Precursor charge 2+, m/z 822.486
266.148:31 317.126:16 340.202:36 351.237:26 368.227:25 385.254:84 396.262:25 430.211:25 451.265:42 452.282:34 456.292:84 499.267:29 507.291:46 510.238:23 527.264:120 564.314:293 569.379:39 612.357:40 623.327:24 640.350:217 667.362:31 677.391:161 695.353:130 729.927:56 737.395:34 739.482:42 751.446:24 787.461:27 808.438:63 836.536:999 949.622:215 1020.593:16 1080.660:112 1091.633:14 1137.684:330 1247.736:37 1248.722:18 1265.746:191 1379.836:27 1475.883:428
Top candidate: (+26.02)-AAPLQGMLPGLLAPLR
Confidence in the match: high
Close rivals: none
Mods: an acetaldehyde adduct on the N-terminus; Share of listed intensity explained: 85%; Bond coverage: 11 of 15; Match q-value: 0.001; Protein: Collagen alpha-3(VI) chain (COL6A3, P12111); Precursor neutral mass: 1642.957 Da
Fragment ions:
266.148 31 b3
317.126 16 int. QGM
340.202 36 ?
351.237 26 ?
368.227 25 y3-NH3
385.254 84 y3
396.262 25 ?
430.211 25 int. LQGM
451.265 42 ?
452.282 34 ?
456.292 84 y4
499.267 29 ?
507.291 46 b5
510.238 23 ?
527.264 120 int. PLQGM
564.314 293 b6
569.379 39 y5
612.357 40 ?
623.327 24 ?
640.350 217 int. PLQGML
667.362 31 a7
677.391 161 ?
695.353 130 b7
729.927 56 y14-NH3²⁺
737.395 34 ?
739.482 42 y7
751.446 24 ?
787.461 27 ?
808.438 63 b8
836.536 999 y8
949.622 215 y9
1020.593 16 ?
1080.660 112 y10
1091.633 14 ?
1137.684 330 y11
1247.736 37 ?
1248.722 18 y12-NH3
1265.746 191 y12
1379.836 27 ?
1475.883 428 y14

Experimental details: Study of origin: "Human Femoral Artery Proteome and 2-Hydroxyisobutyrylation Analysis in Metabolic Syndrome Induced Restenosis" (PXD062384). The sample derives from Homo sapiens. Peptides were produced with trypsin as the protease. For these measurements the instrument was timsTOF Pro. The software merged each recognised isotope cluster into one peak at charge 1.